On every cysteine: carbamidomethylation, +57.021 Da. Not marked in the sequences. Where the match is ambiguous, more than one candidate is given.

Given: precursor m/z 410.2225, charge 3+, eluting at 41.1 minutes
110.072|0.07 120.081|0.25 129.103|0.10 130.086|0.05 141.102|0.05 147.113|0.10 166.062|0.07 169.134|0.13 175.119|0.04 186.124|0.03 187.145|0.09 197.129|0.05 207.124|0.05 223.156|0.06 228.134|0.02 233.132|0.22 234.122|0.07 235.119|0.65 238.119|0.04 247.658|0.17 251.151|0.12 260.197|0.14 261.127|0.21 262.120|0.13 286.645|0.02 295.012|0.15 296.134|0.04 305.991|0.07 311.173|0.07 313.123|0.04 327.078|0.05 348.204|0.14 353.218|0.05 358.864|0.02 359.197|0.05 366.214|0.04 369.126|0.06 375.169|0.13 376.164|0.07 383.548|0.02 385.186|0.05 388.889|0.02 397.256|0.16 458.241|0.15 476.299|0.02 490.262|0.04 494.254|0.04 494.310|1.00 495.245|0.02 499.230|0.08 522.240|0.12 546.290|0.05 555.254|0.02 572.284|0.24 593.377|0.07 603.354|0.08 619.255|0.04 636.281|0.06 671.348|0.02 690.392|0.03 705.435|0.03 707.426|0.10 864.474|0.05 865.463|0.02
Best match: M(ox)LNFNVPHIK (99%)
Theoretical neutral mass: 1227.6434 Da | Matched intensity: 76% | Cleavages seen: 8 of 9 | Precursor neutral mass: 1227.646 Da | Residues the ladder does not order: M1-L2
Fragment ions: 147.11 y1, 260.20 y2, 397.26 y3, 494.31 y4, 247.66 y4^2, 593.38 y5, 707.43 y6, 261.13 b2, 375.17 b3, 522.24 b4, 636.28 b5, 129.10 y1-H2O, 130.09 y1-NH3, 476.30 y4-H2O, 690.39 y6-NH3, 197.13 b2-CH4SO, 311.17 b3-CH4SO, 458.24 b4-CH4SO, 572.28 b5-CH4SO, 619.26 b5-NH3, 671.35 b6-CH4SO, 233.13 a2, 388.89 precursor-CH4SO^3, 207.12 int. PH-CO, 223.16 int. HI-CO, 228.13 int. LN, 234.12 int. NF-CO, 235.12 int. PH, 251.15 int. HI, 262.12 int. NF, 348.20 int. PHI, 376.16 int. NFN, 110.07 imm. H, 120.08 imm. F

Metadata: The sample derives from Homo sapiens. Protease used: trypsin. Tandem mass spectra were obtained by HCD.